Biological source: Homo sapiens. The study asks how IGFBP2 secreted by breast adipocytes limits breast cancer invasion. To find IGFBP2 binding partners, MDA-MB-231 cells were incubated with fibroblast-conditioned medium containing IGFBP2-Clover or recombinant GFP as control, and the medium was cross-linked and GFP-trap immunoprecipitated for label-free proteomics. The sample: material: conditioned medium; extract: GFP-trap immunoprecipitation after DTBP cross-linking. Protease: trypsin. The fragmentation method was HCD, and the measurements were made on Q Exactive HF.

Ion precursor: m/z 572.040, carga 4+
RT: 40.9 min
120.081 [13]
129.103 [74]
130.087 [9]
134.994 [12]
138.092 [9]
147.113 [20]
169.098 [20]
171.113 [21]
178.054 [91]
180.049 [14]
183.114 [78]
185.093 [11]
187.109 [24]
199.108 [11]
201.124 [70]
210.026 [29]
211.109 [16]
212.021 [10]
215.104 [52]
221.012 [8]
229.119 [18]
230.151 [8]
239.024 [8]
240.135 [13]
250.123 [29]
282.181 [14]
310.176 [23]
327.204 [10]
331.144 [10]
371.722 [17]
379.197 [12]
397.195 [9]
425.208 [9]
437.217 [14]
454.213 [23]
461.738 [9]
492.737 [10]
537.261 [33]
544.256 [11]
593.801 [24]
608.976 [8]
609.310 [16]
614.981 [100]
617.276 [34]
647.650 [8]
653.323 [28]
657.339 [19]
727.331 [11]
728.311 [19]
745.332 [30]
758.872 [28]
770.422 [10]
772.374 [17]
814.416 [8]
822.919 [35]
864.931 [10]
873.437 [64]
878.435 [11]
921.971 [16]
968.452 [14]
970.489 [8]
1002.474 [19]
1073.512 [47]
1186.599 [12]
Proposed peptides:
#1 EVVDPTKCNLLAEKQYGFCK - 99%
Monoisotopic mass: 2284.1232 Da
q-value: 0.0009
Protein match: Alpha-2-HS-glycoprotein (AHSG, P12763)
Measured neutral mass: 2284.131 Da
Order not fixed by the main ion series: E1-V2, P5-T6, C8-L10
Peak labels: 120.081 immonium F, 129.103 y1-H2O, 130.087 y1-NH3, 147.113 y1, 171.113 internal PT-CO, 187.109 internal VD-CO, 199.108 internal PT, 201.124 a2, 211.109 b2-H2O, 215.104 internal VD, 229.119 b2, 230.151 internal TK, 250.123 y2, 310.176 b3-H2O, 327.204 internal PTK, 331.144 internal CNL, 397.195 y3, 425.208 b4-H2O, 437.217 y7++, 454.213 y4, 492.737 y8-H2O++, 537.261 y9++, 544.256 internal PTKCN, 593.801 y10++, 614.981 y16+++, 617.276 y5, 653.323 y17+++, 657.339 internal PTKCNL, 728.311 y6-NH3, 745.332 y6, 758.872 y13++, 822.919 y14++, 864.931 y15-NH3++, 873.437 y7, 921.971 y16++, 968.452 b9-H2O, 1002.474 y8, 1073.512 y9, 1186.599 y10